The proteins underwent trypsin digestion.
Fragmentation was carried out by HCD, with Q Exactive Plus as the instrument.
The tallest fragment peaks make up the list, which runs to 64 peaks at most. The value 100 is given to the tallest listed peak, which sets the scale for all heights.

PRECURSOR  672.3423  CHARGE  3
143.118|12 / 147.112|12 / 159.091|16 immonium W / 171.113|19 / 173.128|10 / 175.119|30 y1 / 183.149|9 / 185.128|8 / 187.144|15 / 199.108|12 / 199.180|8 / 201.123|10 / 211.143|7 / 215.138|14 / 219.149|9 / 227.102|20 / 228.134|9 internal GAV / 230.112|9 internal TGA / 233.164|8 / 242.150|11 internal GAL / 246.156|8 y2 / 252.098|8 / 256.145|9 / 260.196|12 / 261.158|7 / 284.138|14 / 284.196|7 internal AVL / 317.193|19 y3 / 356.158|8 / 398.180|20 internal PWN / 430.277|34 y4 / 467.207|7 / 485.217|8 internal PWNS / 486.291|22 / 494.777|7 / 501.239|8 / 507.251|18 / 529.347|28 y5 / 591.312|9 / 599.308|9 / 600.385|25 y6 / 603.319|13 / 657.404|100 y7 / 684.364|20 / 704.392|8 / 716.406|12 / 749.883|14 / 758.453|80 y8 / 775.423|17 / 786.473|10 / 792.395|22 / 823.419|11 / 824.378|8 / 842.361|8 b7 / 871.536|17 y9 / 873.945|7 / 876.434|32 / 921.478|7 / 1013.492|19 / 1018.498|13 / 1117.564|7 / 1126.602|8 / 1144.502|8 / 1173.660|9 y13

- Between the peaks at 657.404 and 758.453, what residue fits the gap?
  A gap of 101.049 fits threonine (T), residue mass 101.048.

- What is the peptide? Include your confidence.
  {"EDPWNSISSGALTGAVLAAR": "high"}